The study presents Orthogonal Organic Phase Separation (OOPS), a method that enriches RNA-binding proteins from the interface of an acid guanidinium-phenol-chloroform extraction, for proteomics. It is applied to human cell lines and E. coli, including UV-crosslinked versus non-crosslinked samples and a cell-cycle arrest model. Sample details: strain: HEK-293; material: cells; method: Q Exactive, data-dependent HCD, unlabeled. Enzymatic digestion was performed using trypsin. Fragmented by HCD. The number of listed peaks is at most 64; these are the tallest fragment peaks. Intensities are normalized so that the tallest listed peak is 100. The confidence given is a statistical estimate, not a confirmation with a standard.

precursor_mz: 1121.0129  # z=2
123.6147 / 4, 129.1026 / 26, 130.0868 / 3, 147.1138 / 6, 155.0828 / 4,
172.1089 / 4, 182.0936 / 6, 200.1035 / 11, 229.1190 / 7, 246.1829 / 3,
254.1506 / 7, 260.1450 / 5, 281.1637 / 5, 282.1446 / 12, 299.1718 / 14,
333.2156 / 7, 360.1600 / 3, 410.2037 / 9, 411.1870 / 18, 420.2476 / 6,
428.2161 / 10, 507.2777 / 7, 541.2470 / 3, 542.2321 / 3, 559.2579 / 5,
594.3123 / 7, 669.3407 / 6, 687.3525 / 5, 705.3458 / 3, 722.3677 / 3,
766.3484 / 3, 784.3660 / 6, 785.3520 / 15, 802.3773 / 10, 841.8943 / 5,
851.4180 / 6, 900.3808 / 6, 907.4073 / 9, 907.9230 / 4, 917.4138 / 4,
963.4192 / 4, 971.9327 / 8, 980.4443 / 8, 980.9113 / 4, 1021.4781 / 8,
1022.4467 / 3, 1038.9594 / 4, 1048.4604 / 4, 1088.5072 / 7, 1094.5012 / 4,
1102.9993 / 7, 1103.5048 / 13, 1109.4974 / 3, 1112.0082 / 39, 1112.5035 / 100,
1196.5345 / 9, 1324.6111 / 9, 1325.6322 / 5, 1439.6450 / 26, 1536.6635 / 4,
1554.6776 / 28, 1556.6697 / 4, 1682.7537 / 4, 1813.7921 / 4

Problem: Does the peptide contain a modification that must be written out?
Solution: Yep: deamidation on N7.

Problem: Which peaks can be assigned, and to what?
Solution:
147.1138: y1
246.1829: y2
333.2156: y3
420.2476: y4
507.2777: y5
594.3123: y6
722.3677: y7
851.4180: y8
980.4443: y9
1109.4974: y10
1196.5345: y11
1324.6111: y12
1439.6450: y13
1554.6776: y14
1682.7537: y15
841.8943: y15(2+)
1813.7921: y16
907.4073: y16(2+)
971.9327: y17(2+)
1021.4781: y18(2+)
200.1035: b2
299.1718: b3
428.2161: b4
559.2579: b5
687.3525: b6
802.3773: b7
917.4138: b8
129.1026: y1-18
130.0868: y1-17
705.3458: y7-17
963.4192: y9-17
1536.6635: y14-18
1048.4604: y19-17(2+)
182.0936: b2-18
281.1637: b3-18
282.1446: b3-17
410.2037: b4-18
411.1870: b4-17
541.2470: b5-18
542.2321: b5-17
669.3407: b6-18
784.3660: b7-18
785.3520: b7-17
900.3808: b8-17
1038.9594: b19-18(2+)
172.1089: a2
1112.0082: p-18(2+)
1112.5035: p-17(2+)
229.1190: internal VE
260.1450: internal MK
360.1600: internal VEM

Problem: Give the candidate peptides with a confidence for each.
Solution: QAVEMKN[Deamidated]DKSEEEQSSSSVK (very high)

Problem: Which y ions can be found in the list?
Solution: y1, y2, y3, y4, y5, y6, y7, y8, y9, y10, y11, y12, y13, y14, y15, y16, y17 and y18.

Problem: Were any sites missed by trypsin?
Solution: 2, on the C-terminal side of K6 and K9.

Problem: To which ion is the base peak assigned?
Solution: The signal at m/z 1112.5035 corresponds to p-17(2+), namely the whole peptide after loss of ammonia.

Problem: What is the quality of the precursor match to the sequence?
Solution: The theoretical m/z is 1121.0130, which gives an error of -0.1 ppm.